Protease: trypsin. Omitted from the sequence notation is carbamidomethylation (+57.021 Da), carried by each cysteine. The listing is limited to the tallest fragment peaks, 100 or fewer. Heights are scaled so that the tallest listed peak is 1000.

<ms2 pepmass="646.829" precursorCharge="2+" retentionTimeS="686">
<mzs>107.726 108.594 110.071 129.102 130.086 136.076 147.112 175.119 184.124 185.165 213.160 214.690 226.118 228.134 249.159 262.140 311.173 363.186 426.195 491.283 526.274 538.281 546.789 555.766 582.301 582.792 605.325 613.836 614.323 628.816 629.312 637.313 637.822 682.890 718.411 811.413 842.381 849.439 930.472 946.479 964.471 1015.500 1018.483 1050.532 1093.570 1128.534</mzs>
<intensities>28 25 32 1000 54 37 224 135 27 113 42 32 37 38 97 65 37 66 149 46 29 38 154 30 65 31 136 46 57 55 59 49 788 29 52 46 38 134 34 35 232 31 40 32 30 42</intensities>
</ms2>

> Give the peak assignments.
ion	m/z
y1 +K	147.112
y2 +D	262.140
y3 +T	363.186
y4 +K	491.283
y5 +N	605.325
y6 +I	718.411
y7 +M	849.439
y8 +D	964.471
y9²⁺ +K	546.789
y10²⁺ +A	582.301
b8	930.472
y1-H2O	129.102
y1-NH3	130.086
y8-H2O	946.479
y9-NH3²⁺	538.281
b3-H2O	311.173
b4-H2O	426.195
b10-H2O	1128.534
parent-H2O²⁺	637.822
internal-IN	228.134

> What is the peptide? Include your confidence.
1) EAKDMINKTDK (confidence 99%)

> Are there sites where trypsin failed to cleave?
The enzyme failed to cut after K3 and K8, giving a count of 2.

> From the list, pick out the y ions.
y1, y2, y3, y4, y5, y6, y7, y8, y9 and y10.

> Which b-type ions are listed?
b8.